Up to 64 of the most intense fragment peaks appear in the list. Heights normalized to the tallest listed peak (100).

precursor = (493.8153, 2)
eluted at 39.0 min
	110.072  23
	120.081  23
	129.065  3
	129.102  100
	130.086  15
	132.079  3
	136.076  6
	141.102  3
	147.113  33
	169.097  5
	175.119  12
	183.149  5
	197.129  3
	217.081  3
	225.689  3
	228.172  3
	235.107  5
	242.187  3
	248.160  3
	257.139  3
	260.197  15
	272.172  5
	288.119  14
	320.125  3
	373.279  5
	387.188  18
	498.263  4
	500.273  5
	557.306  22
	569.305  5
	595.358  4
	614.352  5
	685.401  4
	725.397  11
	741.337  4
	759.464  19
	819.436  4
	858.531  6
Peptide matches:
1. KVSEAVILK (0.99)
Mods: none; Chemical formula: C45H83N11O13; Theoretical neutral mass: 985.6172 Da; Error: -1.1 ppm; Intensity explained: 58%; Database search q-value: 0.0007; Organism: Solanum lycopersicum; Measured neutral mass: 985.616 Da; Stretches of unproven order: S3-V6
Peak assignments:
129.10: y1-H2O
130.09: y1-NH3
147.11: y1
228.17: b2
242.19: y2-H2O
260.20: y2
288.12: SEA internal
373.28: y3
387.19: VSEA internal
614.35: b6
759.46: y7
858.53: y8

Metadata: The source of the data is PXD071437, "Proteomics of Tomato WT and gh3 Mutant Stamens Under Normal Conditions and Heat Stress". Species of origin: Solanum lycopersicum. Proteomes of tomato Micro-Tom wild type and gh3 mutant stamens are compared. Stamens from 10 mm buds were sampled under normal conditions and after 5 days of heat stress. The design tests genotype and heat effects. Conditions of this sample: strain: Micro-Tom; material: stamens from 10 mm floral buds. The digestion used trypsin. Mass spectrometer used: Q Exactive.